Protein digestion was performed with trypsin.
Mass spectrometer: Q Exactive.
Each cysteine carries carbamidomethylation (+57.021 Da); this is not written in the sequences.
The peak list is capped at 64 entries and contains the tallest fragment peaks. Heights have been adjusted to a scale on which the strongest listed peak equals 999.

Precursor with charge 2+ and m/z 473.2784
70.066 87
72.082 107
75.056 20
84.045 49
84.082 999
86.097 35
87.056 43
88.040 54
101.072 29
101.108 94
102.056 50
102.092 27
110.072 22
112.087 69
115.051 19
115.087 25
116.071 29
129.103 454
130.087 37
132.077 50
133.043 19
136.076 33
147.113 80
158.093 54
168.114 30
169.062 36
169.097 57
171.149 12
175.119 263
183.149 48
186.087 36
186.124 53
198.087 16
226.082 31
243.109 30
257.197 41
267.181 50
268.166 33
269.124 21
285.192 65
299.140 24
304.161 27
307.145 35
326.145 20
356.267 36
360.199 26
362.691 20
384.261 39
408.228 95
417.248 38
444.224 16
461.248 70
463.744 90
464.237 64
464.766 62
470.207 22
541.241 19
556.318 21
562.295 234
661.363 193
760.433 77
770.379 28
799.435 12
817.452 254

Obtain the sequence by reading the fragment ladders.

Neutral precursor mass: 944.542 Da, from m/z 473.2784 at charge 2+.

Series: y; read from: C-terminus; start: water plus a proton (19.018):
y1 175.119: +156.101 = R
y3 360.199: +185.080 = a mass that would fit A + N, or G + Q
y4 461.248: +101.049 = T
y5 562.295: +101.047 = T
y6 661.363: +99.068 = V
y7 760.433: +99.070 = V
y8 817.452: +57.019 = G
MH+ minus the last y ion: 128.10 = K

Stepping through the b ions from the N-terminus, beginning from a proton (1.007):
b2 186.124: +185.117 = a mass that would fit G + K
b3 285.192: +99.068 = V
b4 384.261: +99.069 = V

That gives KGVVTT<gap 185.080>R; these steps do not settle the rest.

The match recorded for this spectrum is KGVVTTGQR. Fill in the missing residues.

185.080 = GQ (calculated 185.080)
Calculated mass 944.540 Da; observed 944.542 Da.

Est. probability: 99%
Ions assigned: y(1) 175.119, y(3) 360.199, y(4) 461.248, y(5) 562.295, y(6) 661.363, y(7) 760.433, y(8) 817.452, b(2) 186.124, b(3) 285.192, b(4) 384.261, y(1)-NH3 158.093, y(4)-NH3 444.224, b(2)-H2O 168.114, b(2)-NH3 169.097, b(3)-H2O 267.181, b(3)-NH3 268.166, a(1) 101.108, a(3) 257.197, a(4) 356.267, p-NH3 2+ 464.766, Imm-V 72.082, Imm-Q-NH3 84.045, Imm-K-NH3 84.082, Imm-Q 101.072, Imm-R-NH3 112.087